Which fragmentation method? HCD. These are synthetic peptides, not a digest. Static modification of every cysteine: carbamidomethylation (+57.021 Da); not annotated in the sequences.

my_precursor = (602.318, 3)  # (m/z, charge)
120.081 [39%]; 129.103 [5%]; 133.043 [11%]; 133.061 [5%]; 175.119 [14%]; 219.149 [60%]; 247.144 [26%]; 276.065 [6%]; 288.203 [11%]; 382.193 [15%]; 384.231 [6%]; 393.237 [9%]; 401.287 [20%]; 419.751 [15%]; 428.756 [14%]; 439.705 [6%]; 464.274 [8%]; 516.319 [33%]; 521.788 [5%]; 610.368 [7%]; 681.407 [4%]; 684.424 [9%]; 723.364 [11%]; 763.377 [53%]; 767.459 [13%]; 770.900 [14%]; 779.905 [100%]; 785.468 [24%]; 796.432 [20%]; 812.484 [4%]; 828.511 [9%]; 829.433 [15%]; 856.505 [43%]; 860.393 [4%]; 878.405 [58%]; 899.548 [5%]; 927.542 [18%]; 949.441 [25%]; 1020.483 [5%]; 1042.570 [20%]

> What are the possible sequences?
{"FVIRPATAADCSDILR": 0.99}

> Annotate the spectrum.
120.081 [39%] [F immonium]; 129.103 [5%] [unassigned]; 133.043 [11%] [C(cam) immonium]; 133.061 [5%] [unassigned]; 175.119 [14%] [y1]; 219.149 [60%] [a2]; 247.144 [26%] [b2]; 276.065 [6%] [DC internal]; 288.203 [11%] [y2]; 382.193 [15%] [y6^2+]; 384.231 [6%] [b7-18^2+]; 393.237 [9%] [b7^2+]; 401.287 [20%] [y3]; 419.751 [15%] [b8-18^2+]; 428.756 [14%] [b8^2+]; 439.705 [6%] [y7^2+]; 464.274 [8%] [b9^2+]; 516.319 [33%] [y4]; 521.788 [5%] [b10^2+]; 610.368 [7%] [unassigned]; 681.407 [4%] [unassigned]; 684.424 [9%] [b6]; 723.364 [11%] [y13^2+]; 763.377 [53%] [y6]; 767.459 [13%] [b7-18]; 770.900 [14%] [y14-18^2+]; 779.905 [100%] [y14^2+]; 785.468 [24%] [b7]; 796.432 [20%] [unassigned]; 812.484 [4%] [unassigned]; 828.511 [9%] [a8]; 829.433 [15%] [y15^2+]; 856.505 [43%] [b8]; 860.393 [4%] [y7-18]; 878.405 [58%] [y7]; 899.548 [5%] [a9]; 927.542 [18%] [b9]; 949.441 [25%] [y8]; 1020.483 [5%] [y9]; 1042.570 [20%] [b10]

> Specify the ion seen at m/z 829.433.
For m/z 829.433, the assignment is y15^2+: the last 15 residues (VIRPATAADCSDILR), charge 2+.

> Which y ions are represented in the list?
y1, y2, y3, y4, y6, y7, y8, y9, y13, y14 and y15.

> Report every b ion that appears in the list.
b2, b6, b7, b8, b9 and b10.

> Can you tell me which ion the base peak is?
Ion y14^2+ is the peak at m/z 779.905: the last 14 residues (IRPATAADCSDILR), charge 2+.